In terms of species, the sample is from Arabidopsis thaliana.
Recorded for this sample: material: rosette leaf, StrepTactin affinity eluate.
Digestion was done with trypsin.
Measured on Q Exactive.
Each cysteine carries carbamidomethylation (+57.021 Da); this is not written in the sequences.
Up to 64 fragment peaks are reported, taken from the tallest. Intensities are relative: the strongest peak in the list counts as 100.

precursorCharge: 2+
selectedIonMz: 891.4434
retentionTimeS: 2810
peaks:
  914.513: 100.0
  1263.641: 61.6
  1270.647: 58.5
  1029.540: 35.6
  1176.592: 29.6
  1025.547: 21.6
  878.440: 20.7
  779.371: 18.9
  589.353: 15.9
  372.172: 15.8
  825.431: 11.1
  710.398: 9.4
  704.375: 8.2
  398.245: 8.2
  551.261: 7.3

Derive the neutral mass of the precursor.
1780.872 Da [(m/z − 1.00728) × 2].

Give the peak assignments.
- y5, 589.353
- y6, 704.375
- y8, 914.513
- y9, 1029.540
- y11, 1263.641

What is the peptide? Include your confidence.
{"IEEFSFDPLDFGIPR": "almost certain"}

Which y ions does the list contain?
y5, y6, y8, y9 and y11.

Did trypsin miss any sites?
There are none.

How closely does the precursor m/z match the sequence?
By calculation the m/z is 891.4409, which means an error of +2.8 ppm.